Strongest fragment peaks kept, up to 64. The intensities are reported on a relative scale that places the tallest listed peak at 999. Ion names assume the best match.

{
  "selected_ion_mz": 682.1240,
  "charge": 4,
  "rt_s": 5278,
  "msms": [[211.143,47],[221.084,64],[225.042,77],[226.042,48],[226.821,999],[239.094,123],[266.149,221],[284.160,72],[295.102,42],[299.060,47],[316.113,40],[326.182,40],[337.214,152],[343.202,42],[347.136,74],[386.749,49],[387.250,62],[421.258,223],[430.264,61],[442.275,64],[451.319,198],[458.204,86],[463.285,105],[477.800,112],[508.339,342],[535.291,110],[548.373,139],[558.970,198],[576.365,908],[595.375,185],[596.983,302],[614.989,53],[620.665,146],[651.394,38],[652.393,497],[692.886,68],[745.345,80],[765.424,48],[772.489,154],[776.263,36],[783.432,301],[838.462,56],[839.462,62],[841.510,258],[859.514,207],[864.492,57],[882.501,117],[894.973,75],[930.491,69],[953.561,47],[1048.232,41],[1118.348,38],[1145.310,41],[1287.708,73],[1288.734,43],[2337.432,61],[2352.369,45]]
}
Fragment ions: 451.319 (y1) | 508.339 (y2) | 595.375 (y3) | 652.393 (y4) | 783.432 (y5) | 882.501 (y6) | 463.285 (b2) | 576.365 (b3) | 772.489 (b5) | 859.514 (b6) | 1287.708 (b10) | 765.424 (y5-H2O) | 864.492 (y6-H2O) | 841.510 (b6-H2O) | 548.373 (a3) | 211.143 (internal LP) | 266.149 (internal PVS-H2O) | 284.160 (internal PVS) | 316.113 (internal AED) | 347.136 (internal SC[Carbamidomethyl]V) | 458.204 (internal PLSC[Carbamidomethyl])
Possible sequences:
1) [TMTpro]-TGLPVSIAEDPLSC[Carbamidomethyl]VVMGSGK[TMTpro] - near certain, 99%
Modified residues: a TMTpro tag on the N-terminus, carbamidomethylation on C14 and a TMTpro tag on K21
Monoisotopic mass: 2724.4687 Da
Mass error: -0.7 ppm
Explained intensity: 52%
Bond coverage: 11 of 20
From protein: Cell shape-determining protein MreB (mreB, Q6MR84)
Order taken from the database: T1-G2, P4-V5, I7-D10, P11-V15

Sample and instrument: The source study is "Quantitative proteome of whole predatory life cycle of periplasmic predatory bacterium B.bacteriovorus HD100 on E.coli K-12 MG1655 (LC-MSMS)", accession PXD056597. Sample: Bdellovibrio bacteriovorus HD100. Recorded for this sample: strain: HD100 and K-12 MG1655; material: cell pellet; genotype: wild type; medium: Ca/HEPES buffer. Peptides were produced with trypsin as the protease. The instrument in this experiment was Orbitrap Fusion Lumos.